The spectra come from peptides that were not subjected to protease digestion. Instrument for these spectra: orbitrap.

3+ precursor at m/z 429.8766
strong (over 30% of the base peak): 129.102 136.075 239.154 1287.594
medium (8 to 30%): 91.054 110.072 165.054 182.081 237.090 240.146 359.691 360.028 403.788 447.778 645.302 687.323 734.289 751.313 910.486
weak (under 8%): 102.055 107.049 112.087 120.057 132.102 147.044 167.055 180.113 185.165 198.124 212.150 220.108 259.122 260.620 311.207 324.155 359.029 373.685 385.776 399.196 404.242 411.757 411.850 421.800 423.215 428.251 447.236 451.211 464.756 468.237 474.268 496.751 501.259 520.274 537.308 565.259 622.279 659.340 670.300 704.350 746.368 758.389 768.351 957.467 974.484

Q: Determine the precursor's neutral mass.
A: The value is 1286.608 Da, the product of (m/z − 1.00728) and 3.

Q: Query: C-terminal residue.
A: Tyrosine (Y).

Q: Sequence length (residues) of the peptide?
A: 10 residues long.

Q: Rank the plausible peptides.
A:
1. RM[+15.9949]FNGEKINY (99%)

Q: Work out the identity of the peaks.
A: 102.055 is imm E, 112.087 is imm R-NH3, 136.075 is imm Y, 182.081 is y1, 240.146 is b2-CH4SO, 423.215 is a3, 428.251 is int(GEKI), 451.211 is b3, 496.751 is b8 2+, 501.259 is b4-CH4SO, 520.274 is y4-NH3, 537.308 is y4, 565.259 is b4, 622.279 is b5, 687.323 is b6-CH4SO, 734.289 is b6-NH3, 751.313 is b6, 974.484 is b8-H2O

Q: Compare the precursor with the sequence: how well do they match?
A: Against the calculated m/z of 429.8765, the error is +0.2 ppm.

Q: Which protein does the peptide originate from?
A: Glucose-6-phosphate isomerase (GPI, P06744), residues 83 to 92.

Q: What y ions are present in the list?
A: y1 and y4.

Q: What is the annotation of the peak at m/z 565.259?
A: The signal at m/z 565.259 corresponds to b4, namely the first 4 residues (RMFN), charge 1+.